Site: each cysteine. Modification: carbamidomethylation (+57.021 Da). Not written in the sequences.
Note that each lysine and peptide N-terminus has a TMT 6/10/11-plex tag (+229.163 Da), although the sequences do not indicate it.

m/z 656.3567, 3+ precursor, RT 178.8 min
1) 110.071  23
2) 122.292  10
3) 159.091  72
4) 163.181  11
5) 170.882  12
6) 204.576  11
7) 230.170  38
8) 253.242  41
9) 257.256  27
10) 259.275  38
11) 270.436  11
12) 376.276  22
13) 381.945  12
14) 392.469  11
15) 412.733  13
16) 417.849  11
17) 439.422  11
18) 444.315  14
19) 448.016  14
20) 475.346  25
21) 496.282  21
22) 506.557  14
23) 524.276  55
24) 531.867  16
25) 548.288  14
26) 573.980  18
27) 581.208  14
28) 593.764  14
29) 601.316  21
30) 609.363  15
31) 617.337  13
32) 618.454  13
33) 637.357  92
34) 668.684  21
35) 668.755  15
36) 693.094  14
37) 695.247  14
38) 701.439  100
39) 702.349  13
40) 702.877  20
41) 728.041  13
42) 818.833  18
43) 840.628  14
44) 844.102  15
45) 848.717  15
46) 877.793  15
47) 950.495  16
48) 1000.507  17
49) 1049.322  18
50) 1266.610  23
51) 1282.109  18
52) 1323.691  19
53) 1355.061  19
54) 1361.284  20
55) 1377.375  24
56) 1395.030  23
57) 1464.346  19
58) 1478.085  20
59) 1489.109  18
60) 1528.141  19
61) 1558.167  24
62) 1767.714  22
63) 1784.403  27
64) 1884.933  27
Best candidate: MYIPQSMWPEVK 0.95
Explained intensity: 34% | Bond coverage: 6 of 11 | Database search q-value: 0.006 | Source protein: Multifunctional fusion protein (MGAL_10B087432, A0A8B6HF71) | Position in protein: 362-373 | Taxon: Mytilus galloprovincialis | Precursor neutral mass: 1966.048 Da
Assigned peaks:
701.439: y4
637.357: b3
159.091: immonium W
524.276: b2
230.170: tag ion
475.346: y2
1266.610: b8
376.276: y1
496.282: a2
609.363: a3
617.337: y8^2

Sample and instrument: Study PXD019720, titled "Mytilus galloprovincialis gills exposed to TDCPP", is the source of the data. Sample source (organism): Mytilus galloprovincialis. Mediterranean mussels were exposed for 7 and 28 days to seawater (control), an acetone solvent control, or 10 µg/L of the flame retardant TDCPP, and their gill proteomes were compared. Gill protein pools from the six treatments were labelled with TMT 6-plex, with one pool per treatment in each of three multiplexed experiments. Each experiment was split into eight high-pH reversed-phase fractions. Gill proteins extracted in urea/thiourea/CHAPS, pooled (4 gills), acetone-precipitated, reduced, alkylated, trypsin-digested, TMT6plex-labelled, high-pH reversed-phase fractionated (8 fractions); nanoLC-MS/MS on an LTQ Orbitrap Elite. The sample: run type: fraction series; material: gills; mixed conditions: control, solvent control (acetone) and TDCPP 10 µg/L at 7 and 28 days; extract: high pH reversed-phase peptide fraction; fraction: fraction 7. Cleavage enzyme: trypsin. Spectra from LTQ Orbitrap Elite.